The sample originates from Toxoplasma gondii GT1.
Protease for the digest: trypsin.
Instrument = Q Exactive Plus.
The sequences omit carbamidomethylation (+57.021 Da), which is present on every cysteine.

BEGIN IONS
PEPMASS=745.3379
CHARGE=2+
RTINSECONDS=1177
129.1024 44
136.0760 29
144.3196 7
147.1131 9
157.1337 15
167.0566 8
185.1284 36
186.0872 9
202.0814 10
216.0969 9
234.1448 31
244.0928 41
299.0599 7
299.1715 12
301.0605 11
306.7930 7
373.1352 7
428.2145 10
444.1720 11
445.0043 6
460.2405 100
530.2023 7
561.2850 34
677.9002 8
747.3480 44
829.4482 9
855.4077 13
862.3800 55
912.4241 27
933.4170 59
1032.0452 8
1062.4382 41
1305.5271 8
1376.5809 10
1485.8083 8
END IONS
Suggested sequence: LANEEADGETPESK [almost certain, 99%]
Mods: none
Calculated monoisotopic mass: 1488.6580 Da
Explained intensity: 71%
Backbone bonds with an ion: 11 of 13
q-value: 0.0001
Precursor neutral mass: 1488.661 Da
Peak labels: y1-H2O (129.10), y1 (147.11), a2 (157.13), b2 (185.13), int. AN (186.09), int. NE-CO (216.10), y2 (234.14), int. NE (244.09), b3 (299.17), int. NEE (373.14), b4 (428.21), int. ANEE (444.17), y4 (460.24), y5 (561.29), y7 (747.35), y8 (862.38), y9 (933.42), y13 (1376.58)